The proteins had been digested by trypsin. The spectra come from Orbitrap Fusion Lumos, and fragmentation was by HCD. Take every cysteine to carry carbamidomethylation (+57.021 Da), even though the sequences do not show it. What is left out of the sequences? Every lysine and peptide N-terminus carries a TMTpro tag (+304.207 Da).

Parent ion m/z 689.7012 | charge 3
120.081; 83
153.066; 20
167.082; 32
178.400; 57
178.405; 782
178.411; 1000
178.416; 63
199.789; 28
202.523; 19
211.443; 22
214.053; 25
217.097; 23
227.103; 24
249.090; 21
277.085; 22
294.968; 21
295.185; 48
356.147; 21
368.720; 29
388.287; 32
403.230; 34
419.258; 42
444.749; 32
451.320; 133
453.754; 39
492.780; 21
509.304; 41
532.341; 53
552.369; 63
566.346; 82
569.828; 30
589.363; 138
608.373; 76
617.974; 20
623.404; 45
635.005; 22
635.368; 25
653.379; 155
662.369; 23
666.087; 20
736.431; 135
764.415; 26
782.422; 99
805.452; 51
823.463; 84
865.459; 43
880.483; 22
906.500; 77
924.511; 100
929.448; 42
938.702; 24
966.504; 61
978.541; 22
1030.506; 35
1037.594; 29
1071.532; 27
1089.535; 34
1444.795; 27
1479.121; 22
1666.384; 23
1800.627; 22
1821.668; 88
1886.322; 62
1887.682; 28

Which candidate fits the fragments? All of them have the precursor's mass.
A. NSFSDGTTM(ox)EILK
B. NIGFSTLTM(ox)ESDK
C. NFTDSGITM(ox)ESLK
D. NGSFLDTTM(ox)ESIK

B, namely NIGFSTLTM(ox)ESDK. Series b and y, matched ions: 2 for A, 13 for B, 2 for C and 3 for D.

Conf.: 0.99
Annotation: 120.081 [immonium F], 419.258 [b1], 451.320 [y1], 532.341 [b2], 566.346 [y2], 589.363 [b3], 635.368 [y3-H2O], 653.379 [y3], 736.431 [b4], 764.415 [y4-H2O], 782.422 [y4], 805.452 [b5-H2O], 823.463 [b5], 865.459 [y5-CH4SO], 906.500 [b6-H2O], 924.511 [b6], 929.448 [y5], 966.504 [y6-CH4SO], 1030.506 [y6], 1037.594 [b7]